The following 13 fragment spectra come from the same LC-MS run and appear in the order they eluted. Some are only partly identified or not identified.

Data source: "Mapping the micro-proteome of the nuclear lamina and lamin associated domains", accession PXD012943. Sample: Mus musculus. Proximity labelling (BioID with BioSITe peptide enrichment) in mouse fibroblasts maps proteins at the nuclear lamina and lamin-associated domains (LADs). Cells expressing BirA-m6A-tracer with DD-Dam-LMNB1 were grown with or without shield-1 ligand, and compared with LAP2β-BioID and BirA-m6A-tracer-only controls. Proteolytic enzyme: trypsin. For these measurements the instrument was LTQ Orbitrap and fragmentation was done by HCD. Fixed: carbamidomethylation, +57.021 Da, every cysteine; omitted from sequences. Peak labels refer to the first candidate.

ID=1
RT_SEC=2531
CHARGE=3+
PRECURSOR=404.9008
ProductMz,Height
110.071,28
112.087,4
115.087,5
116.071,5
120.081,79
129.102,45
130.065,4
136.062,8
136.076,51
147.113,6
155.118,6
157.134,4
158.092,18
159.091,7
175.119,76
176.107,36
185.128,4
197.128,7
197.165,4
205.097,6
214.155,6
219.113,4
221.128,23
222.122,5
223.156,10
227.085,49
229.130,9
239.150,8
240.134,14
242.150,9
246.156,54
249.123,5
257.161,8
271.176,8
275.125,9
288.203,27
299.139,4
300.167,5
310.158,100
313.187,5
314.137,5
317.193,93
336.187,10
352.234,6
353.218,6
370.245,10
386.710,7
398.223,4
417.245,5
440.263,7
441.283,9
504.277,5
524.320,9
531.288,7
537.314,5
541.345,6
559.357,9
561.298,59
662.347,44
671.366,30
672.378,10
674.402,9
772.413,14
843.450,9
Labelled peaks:
y1 +R	175.119
y2 +A	246.156
y3 +A	317.193
y4 +K(+226.08)	671.366
y4 2+	336.187
y5 +T	772.413
y5 2+	386.710
y6 +A	843.450
b2 +KQ	257.161
b3 +L	370.245
b4 +A	441.283
y1-NH3	158.092
y2-NH3	229.130
y3-NH3	300.167
b2-H2O	239.150
b2-NH3	240.134
b2-H2O 2+	120.081
b3-H2O	352.234
b3-NH3	353.218
b5-H2O	524.320
internal LA-CO	157.134
internal LA	185.128
internal QL-CO	214.155
internal QL	242.150
internal QLA	313.187
imm R-NH3	112.087
Peptide candidates:
1. KQLATK(+226.08)AAR - 0.90

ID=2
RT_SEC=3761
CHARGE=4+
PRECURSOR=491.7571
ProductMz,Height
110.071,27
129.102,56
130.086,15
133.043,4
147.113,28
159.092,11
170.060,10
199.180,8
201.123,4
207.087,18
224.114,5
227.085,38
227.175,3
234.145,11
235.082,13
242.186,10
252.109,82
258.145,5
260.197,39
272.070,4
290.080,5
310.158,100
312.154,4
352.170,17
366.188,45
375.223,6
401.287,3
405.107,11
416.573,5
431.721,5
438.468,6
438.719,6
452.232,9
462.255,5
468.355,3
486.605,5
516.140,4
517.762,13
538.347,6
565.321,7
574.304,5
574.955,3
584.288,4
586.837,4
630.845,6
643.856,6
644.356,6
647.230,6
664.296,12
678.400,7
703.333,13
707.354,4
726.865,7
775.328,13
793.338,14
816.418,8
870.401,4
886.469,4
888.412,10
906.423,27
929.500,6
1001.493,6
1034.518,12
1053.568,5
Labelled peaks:
y1 +K	147.113
y2 +I	260.197
y3 +D	375.223
y5 +CE	664.296
y6 +E	793.338
y7 +L	906.423
y8 +K	1034.518
y8 2+	517.762
y9 2+ +L	574.304
y10 2+ +I	630.845
b2 +HN	252.109
b4 +PK(+226.08)	703.333
b4 2+	352.170
b5 +I	816.418
b6 +L	929.500
y1-H2O	129.102
y1-NH3	130.086
y2-H2O	242.186
y6-H2O	775.328
y7-H2O	888.412
b2-NH3	235.082
a2	224.114
internal IL-CO	199.180
internal IL	227.175
internal EC-H2O	272.070
internal EC	290.080
internal CED	405.107
internal PK(+226.08)	452.232
internal ILKL	468.355
internal PK(+226.08)IL	678.400
imm H	110.071
imm C(cam)	133.043
Peptide candidates:
1. HNPK(+226.08)ILKLECEDIK as its M+1 isotope - 0.90

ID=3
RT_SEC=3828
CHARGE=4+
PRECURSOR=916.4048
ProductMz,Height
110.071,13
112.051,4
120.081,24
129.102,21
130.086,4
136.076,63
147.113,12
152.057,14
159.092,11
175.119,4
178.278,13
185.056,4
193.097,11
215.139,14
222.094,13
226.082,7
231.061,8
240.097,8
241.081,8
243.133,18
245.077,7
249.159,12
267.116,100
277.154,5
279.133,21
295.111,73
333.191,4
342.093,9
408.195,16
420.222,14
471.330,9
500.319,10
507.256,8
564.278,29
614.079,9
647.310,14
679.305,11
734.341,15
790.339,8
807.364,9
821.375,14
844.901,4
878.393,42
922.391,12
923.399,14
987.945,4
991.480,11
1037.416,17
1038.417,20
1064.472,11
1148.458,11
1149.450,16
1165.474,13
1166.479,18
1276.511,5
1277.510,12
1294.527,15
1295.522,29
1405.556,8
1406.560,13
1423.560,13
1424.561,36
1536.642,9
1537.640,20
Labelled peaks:
y1 +R	175.119
y6	647.310
y7 +S	734.341
y8 +S	821.375
y9 +G	878.393
y10 +L	991.480
b10	1064.472
b17 2+	987.945
b4-NH3 2+	240.097
imm H	110.071
imm F	120.081
imm Y	136.076
imm W	159.092
Peptide candidates:
1. HTQESGTHSVPHFVN(+0.98)WETCSGYELGSSGAEQSR - 0.45
2. HTQESGTHSVPHFVNWETCSGYELGSSGAEQSR as its M+1 isotope - 0.40
The 1 Da shift has two readings: isotope or deamidation.

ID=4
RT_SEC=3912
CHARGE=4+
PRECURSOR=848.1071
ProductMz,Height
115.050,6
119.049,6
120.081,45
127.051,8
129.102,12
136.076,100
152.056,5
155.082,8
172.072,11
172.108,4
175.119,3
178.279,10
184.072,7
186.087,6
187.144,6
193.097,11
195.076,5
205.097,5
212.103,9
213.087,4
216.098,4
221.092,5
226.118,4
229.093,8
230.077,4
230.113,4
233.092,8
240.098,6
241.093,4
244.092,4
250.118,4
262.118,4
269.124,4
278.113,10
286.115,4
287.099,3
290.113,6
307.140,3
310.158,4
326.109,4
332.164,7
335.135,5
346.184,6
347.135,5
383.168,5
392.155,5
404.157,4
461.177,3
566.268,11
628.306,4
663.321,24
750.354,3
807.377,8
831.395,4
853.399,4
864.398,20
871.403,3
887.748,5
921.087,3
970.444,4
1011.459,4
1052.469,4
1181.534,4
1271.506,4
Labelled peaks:
y1 +R	175.119
y4 +GGG	346.184
y6 +GY	566.268
y7 +P	663.321
y7 2+	332.164
y8 +S	750.354
y9 +G	807.377
y10 +G	864.398
y11 +F	1011.459
b2 +GG	115.050
b3-H2O	184.072
internal GP	155.082
internal NG	172.072
internal GY-CO	193.097
internal GF	205.097
internal GGP	212.103
internal GY	221.092
internal GGN	229.093
internal GDG	230.077
internal YN-CO	250.118
internal NF	262.118
internal GGGP	269.124
internal YN	278.113
internal GGGN	286.115
internal GYN	335.135
internal PGGGN	383.168
internal GYNG	392.155
imm F	120.081
imm Y	136.076
Peptide candidates:
1. GGSDGYGSGRGFGDGYNGYGGGPGGGNFGGSPGYGGGR as its M+1 isotope - 0.55

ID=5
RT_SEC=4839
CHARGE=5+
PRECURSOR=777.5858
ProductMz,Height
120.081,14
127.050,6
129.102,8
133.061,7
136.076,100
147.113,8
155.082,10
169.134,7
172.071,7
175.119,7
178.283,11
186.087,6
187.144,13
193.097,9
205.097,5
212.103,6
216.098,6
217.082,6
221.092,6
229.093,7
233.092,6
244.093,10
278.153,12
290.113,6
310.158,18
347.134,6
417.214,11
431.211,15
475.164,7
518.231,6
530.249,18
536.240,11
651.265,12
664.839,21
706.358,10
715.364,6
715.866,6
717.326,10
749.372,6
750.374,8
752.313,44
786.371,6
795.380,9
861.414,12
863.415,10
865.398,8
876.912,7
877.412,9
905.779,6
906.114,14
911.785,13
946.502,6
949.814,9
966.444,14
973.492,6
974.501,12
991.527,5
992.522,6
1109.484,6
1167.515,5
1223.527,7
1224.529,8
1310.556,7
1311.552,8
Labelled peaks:
y1 +K	147.113
y2 +M	278.153
y4 +EE	536.240
y5 +D	651.265
y6 +T	752.313
y7 +I	865.398
y8 +T	966.444
b4	530.249
b7 +PPH	861.414
b7 2+	431.211
b8 +L	974.501
b9 2+ +K(+226.08)	664.839
b10 2+ +T	715.364
b11 2+ +C	795.380
b12 2+ +Y	876.912
b21 3+	911.785
y1-H2O	129.102
y4-H2O	518.231
b11-H2O 2+	786.371
a8	946.502
internal ES	217.082
internal TDEE	475.164
imm Y	136.076
b10 2+ isotope	715.866
b12 2+ isotope	877.412
Peptide candidates:
1. NRVCPPHLK(+226.08)TCYPLESRPTLSLATITDEEMK as its M+1 isotope - 0.90

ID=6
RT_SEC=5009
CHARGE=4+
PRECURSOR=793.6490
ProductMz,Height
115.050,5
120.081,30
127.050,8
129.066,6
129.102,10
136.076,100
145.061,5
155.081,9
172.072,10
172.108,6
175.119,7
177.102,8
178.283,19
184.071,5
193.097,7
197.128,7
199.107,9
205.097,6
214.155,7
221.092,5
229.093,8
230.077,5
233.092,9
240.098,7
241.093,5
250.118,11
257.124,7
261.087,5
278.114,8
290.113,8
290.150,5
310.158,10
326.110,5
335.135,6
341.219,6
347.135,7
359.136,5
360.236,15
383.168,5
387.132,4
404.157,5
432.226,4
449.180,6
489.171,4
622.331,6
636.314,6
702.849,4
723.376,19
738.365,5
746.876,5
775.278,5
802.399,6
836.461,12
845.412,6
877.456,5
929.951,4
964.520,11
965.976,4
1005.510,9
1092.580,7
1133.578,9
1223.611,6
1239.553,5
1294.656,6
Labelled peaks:
y1 +R	175.119
y3 +GK	360.236
y5 +FD	622.331
y6 +T	723.376
y7 +L	836.461
y8 +Q	964.520
y9 +Q	1092.580
y10 +M	1223.611
y11 +A	1294.656
y11 3+	432.226
b10 2+	746.876
y3-NH3 2+	172.108
b10-NH3 2+	738.365
b13-H2O 2+	929.951
a2	214.155
internal QQ	257.124
imm F	120.081
imm Y	136.076
Peptide candidates:
1. QLFYK(+226.08)RPDFAQQQAMQQLTFDGKR as its M+1 isotope - 0.40

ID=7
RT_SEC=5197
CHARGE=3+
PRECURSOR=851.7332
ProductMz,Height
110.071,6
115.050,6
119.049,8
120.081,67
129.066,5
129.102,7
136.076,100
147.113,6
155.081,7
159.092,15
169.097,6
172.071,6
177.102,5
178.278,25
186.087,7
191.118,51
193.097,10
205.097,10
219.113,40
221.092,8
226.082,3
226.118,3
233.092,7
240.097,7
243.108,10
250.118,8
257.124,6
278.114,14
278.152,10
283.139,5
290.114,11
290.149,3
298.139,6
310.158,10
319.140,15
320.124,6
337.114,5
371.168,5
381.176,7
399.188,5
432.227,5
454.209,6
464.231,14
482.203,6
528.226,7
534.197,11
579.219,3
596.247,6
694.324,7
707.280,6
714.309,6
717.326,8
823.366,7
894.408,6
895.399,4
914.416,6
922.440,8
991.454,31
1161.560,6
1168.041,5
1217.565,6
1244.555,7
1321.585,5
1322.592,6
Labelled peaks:
y1 +K	147.113
y2 +M	278.152
y3 +W	464.231
y5 +TE	694.324
y6 +E	823.366
y7 +A	894.408
y8 +P	991.454
y10 +GL	1161.560
y11 +C	1321.585
b2 +AF	219.113
y1-H2O	129.102
a2	191.118
internal PAE	298.139
internal PAET	399.188
internal PAETE	528.226
internal PAETEW	714.309
imm H	110.071
imm F	120.081
imm W	159.092
y11 isotope	1322.592
Peptide candidates:
1. AFVSTSFHK(+226.08)CGLPAETEWMK as its M+1 isotope - 0.90

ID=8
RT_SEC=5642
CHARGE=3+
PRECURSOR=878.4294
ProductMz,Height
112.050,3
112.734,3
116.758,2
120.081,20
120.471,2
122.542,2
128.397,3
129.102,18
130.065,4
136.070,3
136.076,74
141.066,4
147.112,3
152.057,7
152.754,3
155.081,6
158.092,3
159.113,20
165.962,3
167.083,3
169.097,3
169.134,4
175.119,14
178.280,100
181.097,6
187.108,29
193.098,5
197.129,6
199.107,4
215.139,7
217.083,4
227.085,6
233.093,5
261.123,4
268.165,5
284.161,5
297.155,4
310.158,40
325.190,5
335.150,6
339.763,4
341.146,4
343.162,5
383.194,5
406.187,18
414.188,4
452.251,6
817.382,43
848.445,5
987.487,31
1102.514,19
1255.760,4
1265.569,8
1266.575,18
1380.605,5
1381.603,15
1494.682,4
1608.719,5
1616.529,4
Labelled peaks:
y1 +R	175.119
y2 +C	335.150
y3 +A	406.187
y5 +GK(+226.08)	817.382
y7 +GL	987.487
y8 +D	1102.514
y9 +Y	1265.569
y10 +D	1380.605
y12 +N(+0.98)L	1608.719
b2 +SV	187.108
y1-NH3	158.092
b2-H2O	169.097
a2	159.113
internal PV-CO	169.134
internal PV	197.129
internal LT	215.139
internal PVA	268.165
internal SPV	284.161
internal DGLG	343.162
imm Y	136.076
Peptide candidates:
1. SVLTSPVANGVN(+0.98)LDYDGLGK(+226.08)ACR - 0.30
2. SVLTSPVAN(+0.98)GVNLDYDGLGK(+226.08)ACR - 0.10

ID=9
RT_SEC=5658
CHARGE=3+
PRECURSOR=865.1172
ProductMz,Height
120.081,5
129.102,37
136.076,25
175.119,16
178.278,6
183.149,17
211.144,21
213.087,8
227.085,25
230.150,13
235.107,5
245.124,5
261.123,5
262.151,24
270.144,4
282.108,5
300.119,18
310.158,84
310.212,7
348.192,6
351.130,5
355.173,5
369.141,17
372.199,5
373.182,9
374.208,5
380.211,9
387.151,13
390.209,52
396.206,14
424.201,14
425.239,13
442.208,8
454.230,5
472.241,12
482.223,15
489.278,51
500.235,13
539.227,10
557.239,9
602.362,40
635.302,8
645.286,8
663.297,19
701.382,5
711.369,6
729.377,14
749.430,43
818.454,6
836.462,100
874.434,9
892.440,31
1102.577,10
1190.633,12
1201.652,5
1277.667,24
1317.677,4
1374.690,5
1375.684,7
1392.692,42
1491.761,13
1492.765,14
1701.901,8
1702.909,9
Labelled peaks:
y1 +R	175.119
y2 +S	262.151
y3 +Q	390.209
y4 +V	489.278
y5 +L	602.362
y6 +F	749.430
y7 +S	836.462
y8 +K(+226.08)	1190.633
y9 +S	1277.667
y10 +D	1392.692
y11 +V	1491.761
y13 +PL	1701.901
b2 +TK	230.150
b7	729.377
b8 +Y	892.440
b10 +PL	1102.577
b11 +V	1201.652
y2-NH3	245.124
y3-H2O	372.199
y3-NH3	373.182
y7-H2O	818.454
y10-H2O	1374.690
b7-H2O	711.369
b8-H2O	874.434
a7	701.382
internal PL-CO	183.149
internal PL	211.144
internal PD	213.087
internal SF	235.107
internal YP	261.123
internal PDS-H2O	282.108
internal PDS	300.119
internal PLV	310.212
internal SFL	348.192
internal IYP	374.208
internal PDSS	387.151
internal SK(+226.08)-H2O	424.201
internal PLVD	425.239
internal SK(+226.08)	442.208
internal PDSSI	500.235
internal DSK(+226.08)-H2O	539.227
internal DSK(+226.08)	557.239
internal PDSSIY	663.297
imm F	120.081
imm Y	136.076
y10-H2O isotope	1375.684
y11 isotope	1492.765
y13 isotope	1702.909
Peptide candidates:
1. TKPDSSIYPLVDSK(+226.08)SFLVQSR - 0.90

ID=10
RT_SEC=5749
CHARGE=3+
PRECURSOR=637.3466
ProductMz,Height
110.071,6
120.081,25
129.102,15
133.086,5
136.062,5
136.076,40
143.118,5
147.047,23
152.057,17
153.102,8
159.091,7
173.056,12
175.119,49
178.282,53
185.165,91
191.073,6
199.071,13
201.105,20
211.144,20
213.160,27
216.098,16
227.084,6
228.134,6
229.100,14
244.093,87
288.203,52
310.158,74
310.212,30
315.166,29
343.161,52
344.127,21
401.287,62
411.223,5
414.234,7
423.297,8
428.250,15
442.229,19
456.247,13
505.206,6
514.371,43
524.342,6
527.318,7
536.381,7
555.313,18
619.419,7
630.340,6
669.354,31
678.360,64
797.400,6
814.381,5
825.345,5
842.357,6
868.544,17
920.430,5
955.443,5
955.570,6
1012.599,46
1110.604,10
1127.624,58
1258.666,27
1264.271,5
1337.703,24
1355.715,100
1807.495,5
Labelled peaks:
y1 +R	175.119
y2 +L	288.203
y3 +L	401.287
y4 +I	514.371
y5 +K(+226.08)	868.544
y6 +S	955.570
y7 +G	1012.599
y8 +D	1127.624
y9 +M	1258.666
y10 +P	1355.715
y10 2+	678.360
b2 +VL	213.160
b5 +N(+0.98)GA	456.247
b6 +V	555.313
y8-NH3	1110.604
y10-H2O	1337.703
y10-H2O 2+	669.354
a2	185.165
a5	428.250
a6	527.318
internal N(+0.98)G	173.056
internal PM-CO	201.105
internal GAV	228.134
internal PM	229.100
internal N(+0.98)GA	244.093
internal N(+0.98)GAV	343.161
internal PMD	344.127
internal PMDGSK(+226.08)	842.357
Peptide candidates:
1. VLN(+0.98)GAVPMDGSK(+226.08)ILLR - 0.90

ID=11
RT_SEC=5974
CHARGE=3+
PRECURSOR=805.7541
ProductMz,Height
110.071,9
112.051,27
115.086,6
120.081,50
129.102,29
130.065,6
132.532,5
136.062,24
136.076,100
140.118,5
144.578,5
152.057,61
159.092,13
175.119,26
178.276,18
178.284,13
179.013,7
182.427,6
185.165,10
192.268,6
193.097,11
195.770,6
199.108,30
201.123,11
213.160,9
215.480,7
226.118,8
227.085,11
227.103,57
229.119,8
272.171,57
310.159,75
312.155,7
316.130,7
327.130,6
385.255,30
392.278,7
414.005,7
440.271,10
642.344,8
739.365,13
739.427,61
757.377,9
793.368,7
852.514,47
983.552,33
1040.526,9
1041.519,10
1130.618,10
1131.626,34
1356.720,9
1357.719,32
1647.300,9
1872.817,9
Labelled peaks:
y1 +R	175.119
y2 +P	272.171
y3 +I	385.255
y4 +K(+226.08)	739.427
y5 +I	852.514
y6 +M	983.552
y7 +F	1130.618
y9 +PE	1356.720
b6	642.344
b7 +D	757.377
b4-NH3 2+	199.108
b7-H2O	739.365
b10-H2O	1040.526
b10-NH3	1041.519
imm F	120.081
y7 isotope	1131.626
y9 isotope	1357.719
Peptide candidates:
1. EGVKDIDITSPEFMIK(+226.08)IPR as its M+1 isotope - 0.90

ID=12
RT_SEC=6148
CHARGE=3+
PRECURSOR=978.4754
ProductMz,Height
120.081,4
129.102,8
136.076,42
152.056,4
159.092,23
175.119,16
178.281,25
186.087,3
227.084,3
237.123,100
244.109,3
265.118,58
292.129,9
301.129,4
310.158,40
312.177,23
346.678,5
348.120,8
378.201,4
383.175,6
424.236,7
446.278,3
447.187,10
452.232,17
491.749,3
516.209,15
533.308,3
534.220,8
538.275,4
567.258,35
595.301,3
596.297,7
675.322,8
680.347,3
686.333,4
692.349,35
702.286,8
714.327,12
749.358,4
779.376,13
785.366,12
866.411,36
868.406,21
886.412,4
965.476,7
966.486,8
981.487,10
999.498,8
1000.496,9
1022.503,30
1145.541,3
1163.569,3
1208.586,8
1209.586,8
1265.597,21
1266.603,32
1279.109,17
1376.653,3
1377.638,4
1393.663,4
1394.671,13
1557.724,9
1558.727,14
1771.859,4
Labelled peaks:
y1 +R	175.119
y2 +H	312.177
y4 +PE	538.275
y5 +G	595.301
y6 +P	692.349
y6 2+	346.678
y7 +S	779.376
y8 +S	866.411
y9 +V	965.476
y10 +G	1022.503
y11 +W	1208.586
y12 +G	1265.597
y13 +Q	1393.663
b2 +TY	265.118
b3 +I	378.201
y6-NH3	675.322
y13-NH3	1376.653
b8-NH3	1145.541
a2	237.123
internal QG	186.087
internal GW	244.109
internal YQ	292.129
internal GWG	301.129
internal PK(+226.08)-CO	424.236
internal PK(+226.08)	452.232
internal PK(+226.08)D	567.258
internal IPK(+226.08)D	680.347
internal PK(+226.08)DF	714.327
internal PK(+226.08)DFA	785.366
internal PK(+226.08)DFAT	886.412
imm F	120.081
imm Y	136.076
imm W	159.092
y9 isotope	966.486
y11 isotope	1209.586
y12 isotope	1266.603
y13 isotope	1394.671
Peptide candidates:
1. TYIPK(+226.08)DFATLYQGWGVSSPGPEHR as its M+1 isotope - 0.90

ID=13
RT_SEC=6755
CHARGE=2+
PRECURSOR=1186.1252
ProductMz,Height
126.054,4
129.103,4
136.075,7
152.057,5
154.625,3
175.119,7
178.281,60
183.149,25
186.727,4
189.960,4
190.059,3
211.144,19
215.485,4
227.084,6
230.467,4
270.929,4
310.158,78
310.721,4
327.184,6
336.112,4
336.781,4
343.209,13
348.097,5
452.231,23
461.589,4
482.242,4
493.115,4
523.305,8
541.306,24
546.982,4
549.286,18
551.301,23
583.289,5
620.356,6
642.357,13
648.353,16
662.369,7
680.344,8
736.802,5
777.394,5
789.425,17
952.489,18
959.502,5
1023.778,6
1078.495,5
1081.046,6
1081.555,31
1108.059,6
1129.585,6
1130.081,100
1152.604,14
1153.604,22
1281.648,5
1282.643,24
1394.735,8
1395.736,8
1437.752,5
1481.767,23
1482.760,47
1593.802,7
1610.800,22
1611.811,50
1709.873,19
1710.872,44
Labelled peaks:
y1 +R	175.119
y3 +PA	343.209
y5 +PT	541.306
y6 +T	642.357
y7 +F	789.425
y8 +Y	952.489
y10 +SL	1152.604
y11 +E	1281.648
y12 +L	1394.735
y13 +S	1481.767
y14 +E	1610.800
y15 +V	1709.873
y17 2+ +PK(+226.08)	1081.046
y18 2+ +P	1129.585
b2 +LP	211.144
b4 +PK(+226.08)	662.369
b7-H2O	959.502
a2	183.149
internal PPK(+226.08)	549.286
internal PK(+226.08)V	551.301
internal K(+226.08)VE	583.289
internal PPK(+226.08)V	648.353
internal PK(+226.08)VE	680.344
internal PPK(+226.08)VE	777.394
imm Y	136.075
y12 isotope	1395.736
Peptide candidates:
1. LPPK(+226.08)VESLESLYFTPTPAR - 0.90